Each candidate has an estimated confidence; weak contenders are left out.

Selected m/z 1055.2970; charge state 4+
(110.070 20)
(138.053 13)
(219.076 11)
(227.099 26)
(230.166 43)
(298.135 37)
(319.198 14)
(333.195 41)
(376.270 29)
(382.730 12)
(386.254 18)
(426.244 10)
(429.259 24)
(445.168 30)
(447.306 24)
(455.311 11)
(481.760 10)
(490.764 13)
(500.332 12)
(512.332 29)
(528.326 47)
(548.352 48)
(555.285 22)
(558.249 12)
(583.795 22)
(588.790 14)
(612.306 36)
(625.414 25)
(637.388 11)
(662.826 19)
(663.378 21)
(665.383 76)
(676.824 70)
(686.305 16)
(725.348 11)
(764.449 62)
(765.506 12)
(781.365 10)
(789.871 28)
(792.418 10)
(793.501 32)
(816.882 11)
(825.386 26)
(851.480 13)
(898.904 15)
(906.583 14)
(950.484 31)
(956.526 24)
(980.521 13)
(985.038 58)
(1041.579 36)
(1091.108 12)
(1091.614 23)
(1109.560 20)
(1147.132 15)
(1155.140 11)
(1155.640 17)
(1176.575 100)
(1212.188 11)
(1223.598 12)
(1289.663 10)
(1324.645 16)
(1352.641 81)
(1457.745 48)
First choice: [+229.1629]-AQVHVSEEGGEPEAM[+15.9949]LQVLGPK[+229.1629]PALPEGTEDTAK[+229.1629]
Conf.: almost certain, 99%
PTMs: a TMT 6/10/11-plex tag on the N-terminus, oxidation on M15, a TMT 6/10/11-plex tag on K22 and a TMT 6/10/11-plex tag on K34
Mass error: -12.9 ppm
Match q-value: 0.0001
Organism: Mus musculus
Observed mass: 4217.159 Da
Peak labels:
376.270	y1
447.306	y2
548.352	y3
663.378	y4
792.418	y5
950.484	y7
1176.575	y9
588.790	y9^2+
1289.663	y10
1457.745	y12
956.526	y14^2+
985.038	y15^2+
1041.579	y16^2+
1091.108	y17^2+
1155.140	y18^2+
429.259	b2
528.326	b3
665.383	b4
333.195	b4^2+
764.449	b5
382.730	b5^2+
851.480	b6
426.244	b6^2+
980.521	b7
490.764	b7^2+
1109.560	b8
555.285	b8^2+
583.795	b9^2+
1223.598	b10
612.306	b10^2+
1352.641	b11
676.824	b11^2+
725.348	b12^2+
789.871	b13^2+
825.386	b14^2+
898.904	b15^2+
481.760	b7-H2O^2+
781.365	b13-NH3^2+
816.882	b14-NH3^2+
500.332	a3
637.388	a4
1324.645	a11
219.076	internal AM[+15.9949]
227.099	internal EP
298.135	internal PEA
445.168	internal PEAM[+15.9949]
455.311	internal PK[+229.1629]
512.332	internal GPK[+229.1629]
558.249	internal PEAM[+15.9949]L
625.414	internal LGPK[+229.1629]
686.305	internal PEAM[+15.9949]LQ
110.070	immonium H
230.166	cleaved tag
1091.614	y17^2+ 13C
1155.640	y18^2+ 13C

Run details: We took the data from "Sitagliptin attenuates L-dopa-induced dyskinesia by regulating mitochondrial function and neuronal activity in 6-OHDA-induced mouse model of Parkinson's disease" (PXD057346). Sampled organism(s): Mus musculus. Sample conditions: run type: fraction series; material: striatum; mixed conditions: vehicle + L-dopa and sitagliptin + L-dopa; fraction: fraction 01. Digested with trypsin. For these measurements the instrument was Orbitrap Exploris 240 and fragmentation was done by HCD.